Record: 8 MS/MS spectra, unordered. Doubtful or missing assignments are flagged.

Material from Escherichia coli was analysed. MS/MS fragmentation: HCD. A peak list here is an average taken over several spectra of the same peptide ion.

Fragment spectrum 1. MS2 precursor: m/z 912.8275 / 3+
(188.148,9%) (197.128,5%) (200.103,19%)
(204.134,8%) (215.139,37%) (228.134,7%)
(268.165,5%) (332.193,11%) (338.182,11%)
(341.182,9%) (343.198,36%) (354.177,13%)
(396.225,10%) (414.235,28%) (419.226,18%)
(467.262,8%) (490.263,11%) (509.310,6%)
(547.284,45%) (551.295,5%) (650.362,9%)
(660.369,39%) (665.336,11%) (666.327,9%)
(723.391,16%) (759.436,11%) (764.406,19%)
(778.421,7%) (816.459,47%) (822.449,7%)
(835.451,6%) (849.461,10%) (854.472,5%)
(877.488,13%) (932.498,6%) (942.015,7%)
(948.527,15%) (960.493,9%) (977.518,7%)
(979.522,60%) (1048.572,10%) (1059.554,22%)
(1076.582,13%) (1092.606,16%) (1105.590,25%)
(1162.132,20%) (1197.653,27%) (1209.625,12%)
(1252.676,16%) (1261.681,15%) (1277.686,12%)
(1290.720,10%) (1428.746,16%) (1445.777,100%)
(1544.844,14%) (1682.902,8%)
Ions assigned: 204.134 [y2 +GK], 332.193 [y4 +GA], 419.226 [y5 +S], 490.263 [y6 +A], 547.284 [y7 +G], 660.369 [y8 +I], 759.436 [y9 +V], 816.459 [y10 +G], 979.522 [y11 +Y], 1092.606 [y12 +I], 1277.686 [y14 +GQ], 1445.777 [y16 +PA], 723.391 [y16(2+)], 1544.844 [y17 +V], 1048.572 [y22(2+)], 1105.590 [y23(2+) +N], 1162.132 [y24(2+) +L], 1197.653 [y25(2+) +A], 1261.681 [y26(2+) +Q], 215.139 [b2 +TI], 343.198 [b3 +Q], 414.235 [b4 +A], 1428.746 [y16-NH3], 764.406 [y17-NH3(2+)], 1252.676 [y26-H2O(2+)], 197.128 [b2-H2O], 396.225 [b4-H2O], 509.310 [b5-H2O], 200.103 [int QA], 228.134 [int LN], 268.165 [int VPA], 338.182 [int SLH], 354.177 [int PAGQ], 467.262 [int PAGQI]
Shortlist:
1. TIQALNN(deam)VSLHVPAGQIYGVIGASGAGK	more likely than not
2. TIQALN(deam)NVSLHVPAGQIYGVIGASGAGK	less likely
The peaks do not settle the modification site.
Taxon: Escherichia coli

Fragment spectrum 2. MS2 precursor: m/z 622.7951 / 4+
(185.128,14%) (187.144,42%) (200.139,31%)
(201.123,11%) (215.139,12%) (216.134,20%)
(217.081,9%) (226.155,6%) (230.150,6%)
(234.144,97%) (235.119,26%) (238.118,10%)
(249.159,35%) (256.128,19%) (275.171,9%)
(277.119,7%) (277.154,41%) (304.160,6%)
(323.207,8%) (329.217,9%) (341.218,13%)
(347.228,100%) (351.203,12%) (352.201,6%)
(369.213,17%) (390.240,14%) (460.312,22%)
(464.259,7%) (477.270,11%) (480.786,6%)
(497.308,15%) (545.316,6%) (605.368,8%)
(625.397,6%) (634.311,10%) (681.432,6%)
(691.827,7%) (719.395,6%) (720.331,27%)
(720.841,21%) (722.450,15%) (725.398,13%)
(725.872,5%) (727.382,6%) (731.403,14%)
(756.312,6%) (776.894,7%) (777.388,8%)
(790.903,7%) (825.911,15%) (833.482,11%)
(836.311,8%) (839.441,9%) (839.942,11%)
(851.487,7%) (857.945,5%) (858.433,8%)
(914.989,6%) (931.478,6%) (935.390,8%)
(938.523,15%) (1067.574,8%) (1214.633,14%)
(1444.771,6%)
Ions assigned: 634.311 [y12(2+)], 691.827 [y13(2+) +N(deam)], 720.331 [y14(2+) +G], 776.894 [y15(2+) +I], 858.433 [y16(2+) +Y], 217.081 [b2 +TD], 756.312 [b8-NH3], 720.841 [y14(2+)+i], 777.388 [y15(2+)+i]
Shortlist:
1. TDAQNTAAYIGN(deam)GDRAETYTGGLK	highly likely
Modifications: deamidation on N12; Taxon: Escherichia coli; Order not fixed by the main ion series: T1-D2, A3-A8, G13-K24

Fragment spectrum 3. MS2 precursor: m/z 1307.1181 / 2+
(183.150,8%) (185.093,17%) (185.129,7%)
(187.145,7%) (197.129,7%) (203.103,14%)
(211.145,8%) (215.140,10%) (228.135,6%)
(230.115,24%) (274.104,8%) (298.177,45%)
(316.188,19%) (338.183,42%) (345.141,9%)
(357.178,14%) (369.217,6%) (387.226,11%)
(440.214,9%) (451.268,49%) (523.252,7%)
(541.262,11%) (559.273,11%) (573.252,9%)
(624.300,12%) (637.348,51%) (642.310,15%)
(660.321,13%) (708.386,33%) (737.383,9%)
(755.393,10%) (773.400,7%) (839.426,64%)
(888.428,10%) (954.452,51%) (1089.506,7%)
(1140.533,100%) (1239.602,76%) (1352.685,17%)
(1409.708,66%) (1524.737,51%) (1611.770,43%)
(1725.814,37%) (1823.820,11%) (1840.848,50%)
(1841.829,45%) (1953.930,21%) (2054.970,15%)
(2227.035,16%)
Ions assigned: 338.183 [y2 +YR], 451.268 [y3 +L], 637.348 [y4 +W], 708.386 [y5 +A], 839.426 [y6 +M], 954.452 [y7 +D], 1140.533 [y8 +W], 1239.602 [y9 +V], 1352.685 [y10 +I], 1409.708 [y11 +G], 1524.737 [y12 +N(deam)], 1611.770 [y13 +S], 1725.814 [y14 +N], 1840.848 [y15 +D], 1953.930 [y16 +L], 2054.970 [y17 +T], 2227.035 [y19 +GD], 203.103 [b2 +TT], 316.188 [b3 +L], 387.226 [b4 +A], 559.273 [b6 +GD], 660.321 [b7 +T], 773.400 [b8 +L], 888.428 [b9 +D], 1089.506 [b11 +NS], 1823.820 [y15-NH3], 185.093 [b2-H2O], 298.177 [b3-H2O], 369.217 [b4-H2O], 541.262 [b6-H2O], 642.310 [b7-H2O], 755.393 [b8-H2O], 185.129 [int LA], 187.145 [int TL-CO], 197.129 [int TL-H2O], 215.140 [int TL], 274.104 [int GDT], 345.141 [int AGDT], 357.178 [int LAGD], 1841.829 [y15+i]
Shortlist:
1. TTLAGDTLDNSN(deam)GIVWDMAWLYR	almost certain
Modifications: deamidation on N12; Taxon: Escherichia coli; Order not fixed by the main ion series: G5-D6, Y22-R23

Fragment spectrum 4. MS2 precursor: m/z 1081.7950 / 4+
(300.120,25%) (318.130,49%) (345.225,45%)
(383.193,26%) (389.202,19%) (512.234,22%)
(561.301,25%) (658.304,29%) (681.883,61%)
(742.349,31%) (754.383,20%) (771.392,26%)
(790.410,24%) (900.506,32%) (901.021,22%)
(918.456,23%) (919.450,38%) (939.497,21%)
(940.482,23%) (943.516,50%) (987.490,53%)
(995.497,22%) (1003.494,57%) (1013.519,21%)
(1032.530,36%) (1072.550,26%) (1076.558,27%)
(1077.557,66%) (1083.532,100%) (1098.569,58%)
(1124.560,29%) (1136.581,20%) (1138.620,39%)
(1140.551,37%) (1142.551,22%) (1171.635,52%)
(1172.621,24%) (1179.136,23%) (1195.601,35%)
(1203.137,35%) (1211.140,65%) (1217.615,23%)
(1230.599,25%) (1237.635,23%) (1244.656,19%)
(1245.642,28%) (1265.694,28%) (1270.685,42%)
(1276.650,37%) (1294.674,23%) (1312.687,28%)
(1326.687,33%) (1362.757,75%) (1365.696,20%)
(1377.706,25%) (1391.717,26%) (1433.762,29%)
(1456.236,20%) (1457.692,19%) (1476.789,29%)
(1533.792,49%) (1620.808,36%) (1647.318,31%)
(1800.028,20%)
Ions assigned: 345.225 [y3 +GLR], 987.490 [y9], 1124.560 [y10 +H], 1237.635 [y11 +I], 1076.558 [y19(2+)], 1211.140 [y22(2+) +PGD], 1276.650 [y23(2+) +M], 1391.717 [y25(2+) +MV], 1456.236 [y26(2+) +E], 1647.318 [y30(2+)], 1098.569 [y30(3+)], 318.130 [b3 +TTD], 918.456 [b9], 1433.762 [y13-H2O], 1533.792 [y14-NH3], 1179.136 [y22-CH4SO(2+)], 1244.656 [y23-CH4SO(2+)], 300.120 [b3-H2O], 658.304 [b7-H2O], 771.392 [b8-H2O], 1013.519 [b10-H2O], 1077.557 [prec-NH3(4+)], 383.193 [int PEGV], 512.234 [int PEGVE]
Shortlist:
1. TTDVTGTIELPEGVEMVMPGDNIKM(ox)VVTLIHPIAMDDGLR	more likely than not
2. TTDVTGTIELPEGVEMVMPGDNIKMVVTLIHPIAM(ox)DDGLR	less likely
3. TTDVTGTIELPEGVEMVM(ox)PGDNIKMVVTLIHPIAMDDGLR	less likely
The peaks do not settle the modification site.

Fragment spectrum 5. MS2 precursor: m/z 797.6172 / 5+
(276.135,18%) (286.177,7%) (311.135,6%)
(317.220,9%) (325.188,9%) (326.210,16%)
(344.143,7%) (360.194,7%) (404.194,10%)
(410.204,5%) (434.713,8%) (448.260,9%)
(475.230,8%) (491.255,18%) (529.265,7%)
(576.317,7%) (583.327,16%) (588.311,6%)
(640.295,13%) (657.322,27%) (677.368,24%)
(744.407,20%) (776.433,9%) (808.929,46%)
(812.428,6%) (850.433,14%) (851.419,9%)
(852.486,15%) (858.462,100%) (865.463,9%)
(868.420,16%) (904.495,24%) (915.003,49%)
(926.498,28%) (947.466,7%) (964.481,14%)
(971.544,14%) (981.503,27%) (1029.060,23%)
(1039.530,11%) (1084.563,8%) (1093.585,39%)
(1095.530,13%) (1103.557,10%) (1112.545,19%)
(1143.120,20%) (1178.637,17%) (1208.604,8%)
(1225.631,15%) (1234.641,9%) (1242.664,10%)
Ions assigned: 317.220 [y3 +GLK], 448.260 [y4 +M], 576.317 [y5 +Q], 677.368 [y6 +T], 776.433 [y7 +V], 904.495 [y9 +GA], 744.407 [y14(2+)], 808.929 [y15(2+) +E], 858.462 [y16(2+) +V], 915.003 [y17(2+) +I], 971.544 [y18(2+) +L], 1029.060 [y19(2+) +D], 1093.585 [y20(2+) +E], 1143.120 [y21(2+) +V], 1178.637 [y22(2+) +A], 1242.664 [y23(2+) +Q], 286.177 [b3 +TAL], 529.265 [b5 +EN], 657.322 [b6 +Q], 868.420 [b8 +PN], 981.503 [b9 +L], 1112.545 [b10 +M], 1225.631 [b11 +I], 640.295 [b6-NH3], 964.481 [b9-NH3], 1208.604 [b11-NH3], 1084.563 [a10], 276.135 [int FQ], 325.188 [int PNL], 344.143 [int VED], 404.194 [int FQQ], 475.230 [int FQQA]
Shortlist:
1. TALENQPNLMIFQQAVEDLIVENDRVVGAVTQMGLK	almost certain
Modifications: none; Taxon: Escherichia coli; Order not fixed by the main ion series: T1-L3, E4-N5, P7-N8, F12-Q13, N23-V27, G28-A29, G34-K36

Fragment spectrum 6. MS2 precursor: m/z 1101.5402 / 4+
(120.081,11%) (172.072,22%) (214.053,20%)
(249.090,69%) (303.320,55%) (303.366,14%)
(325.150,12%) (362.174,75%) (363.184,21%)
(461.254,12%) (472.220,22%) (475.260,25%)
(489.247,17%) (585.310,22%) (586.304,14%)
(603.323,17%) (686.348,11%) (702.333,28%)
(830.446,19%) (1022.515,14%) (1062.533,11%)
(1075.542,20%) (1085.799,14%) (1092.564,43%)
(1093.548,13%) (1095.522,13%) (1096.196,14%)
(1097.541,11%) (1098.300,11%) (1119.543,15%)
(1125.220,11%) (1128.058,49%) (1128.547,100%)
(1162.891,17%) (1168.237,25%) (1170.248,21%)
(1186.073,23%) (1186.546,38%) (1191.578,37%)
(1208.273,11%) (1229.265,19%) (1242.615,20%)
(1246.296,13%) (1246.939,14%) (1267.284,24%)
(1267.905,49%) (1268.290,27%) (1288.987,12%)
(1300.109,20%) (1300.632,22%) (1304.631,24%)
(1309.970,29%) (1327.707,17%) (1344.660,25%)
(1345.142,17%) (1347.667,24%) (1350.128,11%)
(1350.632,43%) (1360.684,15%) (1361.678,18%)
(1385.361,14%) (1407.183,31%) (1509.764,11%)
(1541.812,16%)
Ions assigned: 702.333 [y11(2+)], 1344.660 [y22(2+)], 1168.237 [y29(3+)], 249.090 [b2 +TM(ox)], 362.174 [b3 +L], 475.260 [b4 +L], 603.323 [b5 +Q], 830.446 [b7 +NI], 585.310 [b5-H2O], 586.304 [b5-H2O+i], 1345.142 [y22(2+)+i]
Shortlist:
1. TM(ox)LLQNIAQSIAYN(deam)HPDC(cam)VLM(ox)VLLIDERPEEVTEMQR	about even
2. TM(ox)LLQNIAQSIAYN(deam)HPDC(cam)VLMVLLIDERPEEVTEM(ox)QR	less likely
The peaks do not settle the modification site.

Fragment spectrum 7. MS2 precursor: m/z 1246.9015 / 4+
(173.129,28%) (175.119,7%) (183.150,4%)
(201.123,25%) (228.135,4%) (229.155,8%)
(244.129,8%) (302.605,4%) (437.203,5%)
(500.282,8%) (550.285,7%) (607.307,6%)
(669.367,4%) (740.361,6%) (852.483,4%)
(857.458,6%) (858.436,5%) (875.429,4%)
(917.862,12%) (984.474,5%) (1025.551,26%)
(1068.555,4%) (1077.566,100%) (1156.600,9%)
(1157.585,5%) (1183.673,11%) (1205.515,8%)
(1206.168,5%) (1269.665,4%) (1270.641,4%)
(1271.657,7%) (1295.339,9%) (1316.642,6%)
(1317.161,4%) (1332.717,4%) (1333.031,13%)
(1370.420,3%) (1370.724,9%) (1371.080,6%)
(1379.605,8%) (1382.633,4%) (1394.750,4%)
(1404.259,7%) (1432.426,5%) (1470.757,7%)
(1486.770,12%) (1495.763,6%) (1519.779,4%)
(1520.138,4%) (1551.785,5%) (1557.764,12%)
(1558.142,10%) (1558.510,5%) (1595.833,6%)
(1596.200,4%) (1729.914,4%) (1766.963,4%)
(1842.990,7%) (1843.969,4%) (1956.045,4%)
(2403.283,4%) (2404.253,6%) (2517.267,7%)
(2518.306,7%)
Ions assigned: 175.119 [y1 +R], 500.282 [y4 +VPE], 1183.673 [y10], 1486.770 [y13 +STD], 1077.566 [y18(2+)], 1316.642 [y22(2+)], 1551.785 [y26(2+)], 1332.717 [y35(3+)], 1370.420 [y36(3+) +I], 1557.764 [y41(3+)], 201.123 [b2 +TV], 1843.969 [b33(2+)], 1495.763 [b40(3+)], 852.483 [y7-H2O], 1068.555 [y18-H2O(2+)], 2517.267 [y21-H2O], 2518.306 [y21-NH3], 1156.600 [b11-NH3], 1370.724 [b14-H2O], 173.129 [a2], 1157.585 [b11-NH3+i], 1317.161 [y22(2+)+i], 1333.031 [y35(3+)+i]
Shortlist:
1. TVIN(deam)FDNAIIAAGSRPIQLPFIPHEDPRIWDSTDALELKEVPER	about even
2. TVINFDN(deam)AIIAAGSRPIQLPFIPHEDPRIWDSTDALELKEVPER	about even
The peaks do not settle the modification site.
Taxon: Escherichia coli

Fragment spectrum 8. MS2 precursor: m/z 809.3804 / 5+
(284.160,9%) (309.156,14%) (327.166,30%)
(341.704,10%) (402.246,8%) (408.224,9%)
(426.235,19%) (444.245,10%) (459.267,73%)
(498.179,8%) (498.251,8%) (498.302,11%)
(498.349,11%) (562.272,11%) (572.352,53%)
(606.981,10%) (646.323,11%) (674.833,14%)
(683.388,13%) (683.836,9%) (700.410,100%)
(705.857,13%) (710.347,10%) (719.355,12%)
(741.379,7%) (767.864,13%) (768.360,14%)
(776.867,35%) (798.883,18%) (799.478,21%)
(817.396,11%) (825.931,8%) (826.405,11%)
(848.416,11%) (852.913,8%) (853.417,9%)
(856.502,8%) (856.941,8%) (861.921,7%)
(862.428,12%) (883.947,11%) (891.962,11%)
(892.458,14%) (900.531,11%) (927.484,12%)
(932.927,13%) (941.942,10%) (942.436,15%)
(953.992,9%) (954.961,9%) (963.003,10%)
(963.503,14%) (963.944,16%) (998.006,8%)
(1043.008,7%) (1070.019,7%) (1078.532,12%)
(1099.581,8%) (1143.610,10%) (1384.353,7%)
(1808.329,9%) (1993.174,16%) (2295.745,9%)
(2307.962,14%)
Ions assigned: 402.246 [y3 +QVR], 459.267 [y4 +G], 572.352 [y5 +L], 700.410 [y6 +Q], 799.478 [y7 +V], 900.531 [y8 +T], 1143.610 [y10 +DQ], 683.388 [y6-NH3], 710.347 [b8-H3PO4]
Shortlist:
1. T(ph)PTTVNGGTVHFKGEVVNAAC(cam)AVDAGS(ph)VDQTVQLGQVR	about even
2. T(ph)PTTVNGGT(ph)VHFKGEVVNAAC(cam)AVDAGSVDQTVQLGQVR	less likely
The peaks do not settle the modification site.